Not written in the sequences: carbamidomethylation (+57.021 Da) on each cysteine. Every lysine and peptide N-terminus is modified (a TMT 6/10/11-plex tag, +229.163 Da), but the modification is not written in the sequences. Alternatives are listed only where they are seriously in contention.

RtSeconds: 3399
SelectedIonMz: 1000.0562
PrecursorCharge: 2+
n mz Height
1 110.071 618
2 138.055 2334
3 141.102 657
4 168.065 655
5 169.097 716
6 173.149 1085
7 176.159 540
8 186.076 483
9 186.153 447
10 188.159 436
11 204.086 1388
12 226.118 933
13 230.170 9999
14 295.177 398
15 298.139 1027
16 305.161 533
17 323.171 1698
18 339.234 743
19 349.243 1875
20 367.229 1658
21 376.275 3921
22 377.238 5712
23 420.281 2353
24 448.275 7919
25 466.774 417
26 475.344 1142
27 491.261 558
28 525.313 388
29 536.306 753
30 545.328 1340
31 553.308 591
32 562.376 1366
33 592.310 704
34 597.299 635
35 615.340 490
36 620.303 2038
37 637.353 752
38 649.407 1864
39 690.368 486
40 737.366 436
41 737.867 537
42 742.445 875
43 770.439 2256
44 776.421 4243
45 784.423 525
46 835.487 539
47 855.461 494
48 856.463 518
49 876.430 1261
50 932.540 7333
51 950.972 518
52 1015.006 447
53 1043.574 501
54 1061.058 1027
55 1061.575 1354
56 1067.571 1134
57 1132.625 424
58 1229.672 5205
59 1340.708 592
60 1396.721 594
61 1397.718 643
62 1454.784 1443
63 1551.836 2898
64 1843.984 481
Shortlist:
  FAPPQPAEPWSSVK 99%
Formula: C89[13C]8H145N19[15N]2O24
Calculated monoisotopic mass: 1998.0980 Da
Cleavages seen: 12 of 13
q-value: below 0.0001
Precursor neutral mass: 1998.098 Da
Residues whose order the peaks leave open: P4-Q5
Fragment annotation: 141.102 (internal-AP-CO); 169.097 (internal-AP); 226.118 (internal-PQ); 230.170 (intact tag); 298.139 (internal-PAE); 323.171 (internal-PPQ); 349.243 (a1+); 376.275 (y1+); 377.238 (b1+); 420.281 (a2+); 448.275 (b2+); 475.344 (y2+); 491.261 (internal-PPQPA); 545.328 (b3+); 562.376 (y3+); 615.340 (y9++); 620.303 (internal-PPQPAE); 649.407 (y4+); 742.445 (a5+); 770.439 (b5+); 776.421 (y12++); 835.487 (y5+); 932.540 (y6+); 1043.574 (y7-H2O+); 1061.575 (y7+); 1067.571 (b8+); 1132.625 (y8+); 1229.672 (y9+); 1340.708 (y10-NH3+); 1454.784 (y11+); 1551.836 (y12+)

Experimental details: Species: Mus musculus. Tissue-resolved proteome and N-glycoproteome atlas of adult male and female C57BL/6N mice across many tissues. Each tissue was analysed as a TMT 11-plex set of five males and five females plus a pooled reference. Sample details: strain: C57BL/6N; sex: male and female mixed in TMT set. The protease here was trypsin. For these measurements the instrument was Orbitrap Exploris 240 and fragmentation was done by HCD.